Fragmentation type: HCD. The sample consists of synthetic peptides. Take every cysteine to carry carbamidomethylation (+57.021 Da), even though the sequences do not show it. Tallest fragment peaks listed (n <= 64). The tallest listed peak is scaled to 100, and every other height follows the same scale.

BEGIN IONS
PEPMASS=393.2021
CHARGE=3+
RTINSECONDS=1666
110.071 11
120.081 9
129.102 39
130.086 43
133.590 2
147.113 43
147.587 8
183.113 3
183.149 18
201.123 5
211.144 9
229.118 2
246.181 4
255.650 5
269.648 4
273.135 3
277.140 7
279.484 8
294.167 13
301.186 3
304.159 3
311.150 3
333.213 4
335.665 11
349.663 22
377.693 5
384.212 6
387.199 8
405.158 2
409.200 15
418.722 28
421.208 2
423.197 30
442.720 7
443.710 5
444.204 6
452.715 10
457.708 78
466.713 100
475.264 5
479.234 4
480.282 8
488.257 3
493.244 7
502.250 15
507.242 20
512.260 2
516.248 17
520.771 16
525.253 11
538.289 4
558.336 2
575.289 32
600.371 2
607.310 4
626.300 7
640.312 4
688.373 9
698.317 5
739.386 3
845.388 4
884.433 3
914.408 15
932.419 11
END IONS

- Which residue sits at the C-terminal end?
  Lysine (K)

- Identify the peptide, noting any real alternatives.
  #1 HRPFCFSVK	0.99

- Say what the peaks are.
  - 466.713: b7^2
- 457.708: b7-H2O^2
- 147.113: y1
- 130.086: y1-NH3
- 129.102: y1-H2O
- 423.197: b6^2
- 349.663: b5^2
- 507.242: b8-H2O^2
- 516.248: b8^2
- 520.771: y8^2
- 914.408: b7-H2O
- 294.167: b2
- 932.419: b7
- 110.071: imm H
- 120.081: imm F
- 480.282: y4
- 147.587: b2^2
- 387.199: p-H2O^3
- 442.720: y7^2
- 277.140: b2-NH3
- 698.317: b5
- 640.312: y5
- 333.213: y3
- 845.388: b6
- 269.648: b4^2
- 538.289: b4
- 246.181: y2
- 884.433: y7
- 405.158: int PFC
- 512.260: y8-NH3^2

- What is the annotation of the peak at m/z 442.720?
  The annotation at m/z 442.720 is y7^2, which stands for the last 7 residues (PFCFSVK), charge 2+.

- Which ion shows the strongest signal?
  That's b7^2 at m/z 466.713, in other words the first 7 residues (HRPFCFS), charge 2+.